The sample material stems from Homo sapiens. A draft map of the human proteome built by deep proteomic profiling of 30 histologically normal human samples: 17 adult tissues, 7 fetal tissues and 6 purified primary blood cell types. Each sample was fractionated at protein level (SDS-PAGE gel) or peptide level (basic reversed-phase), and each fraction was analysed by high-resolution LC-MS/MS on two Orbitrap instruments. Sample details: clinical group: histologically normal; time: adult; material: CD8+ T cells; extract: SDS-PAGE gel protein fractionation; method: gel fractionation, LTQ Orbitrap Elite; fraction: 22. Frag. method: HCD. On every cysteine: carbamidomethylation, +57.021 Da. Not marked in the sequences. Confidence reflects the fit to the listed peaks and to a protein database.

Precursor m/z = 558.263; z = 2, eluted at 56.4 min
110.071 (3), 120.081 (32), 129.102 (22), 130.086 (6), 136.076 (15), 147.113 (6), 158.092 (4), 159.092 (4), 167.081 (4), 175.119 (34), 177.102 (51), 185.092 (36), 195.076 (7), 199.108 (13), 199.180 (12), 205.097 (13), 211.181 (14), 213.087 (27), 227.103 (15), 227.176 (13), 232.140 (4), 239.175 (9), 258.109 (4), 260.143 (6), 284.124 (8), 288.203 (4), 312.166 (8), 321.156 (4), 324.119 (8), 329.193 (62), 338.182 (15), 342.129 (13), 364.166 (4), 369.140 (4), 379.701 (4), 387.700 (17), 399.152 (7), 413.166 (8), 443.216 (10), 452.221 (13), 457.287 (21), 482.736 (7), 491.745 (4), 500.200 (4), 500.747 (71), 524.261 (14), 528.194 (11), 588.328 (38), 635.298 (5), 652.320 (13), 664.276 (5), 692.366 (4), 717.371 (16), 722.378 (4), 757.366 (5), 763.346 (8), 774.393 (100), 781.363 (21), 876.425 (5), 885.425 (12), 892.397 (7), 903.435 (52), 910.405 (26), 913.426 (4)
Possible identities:
#1 DPEGEMKPGR (prob. 99%)
Chemical formula: C45H74N14O17S
Explained intensity: 63%
Bond coverage: 9 of 9
Neutral mass: 1114.511 Da
Assigned peaks: 774.393 = y7, 500.747 = y9(2+), 329.193 = y3, 903.435 = y8, 588.328 = y5, 185.092 = a2, 175.119 = y1, 213.087 = b2, 457.287 = y4, 387.700 = y7(2+), 717.371 = y6, 227.103 = int(PE), 342.129 = b3, 199.108 = int(PE-28), 452.221 = y8(2+), 885.425 = y8-18, 528.194 = b5, 443.216 = y8-18(2+), 312.166 = y3-17, 324.119 = b3-18, 284.124 = int(PEG), 413.166 = int(PEGE), 399.152 = b4, 195.076 = b2-18, 260.143 = int(MK), 757.366 = y7-17, 232.140 = y2, 158.092 = y1-17, 500.200 = a5, 491.745 = y9-18(2+)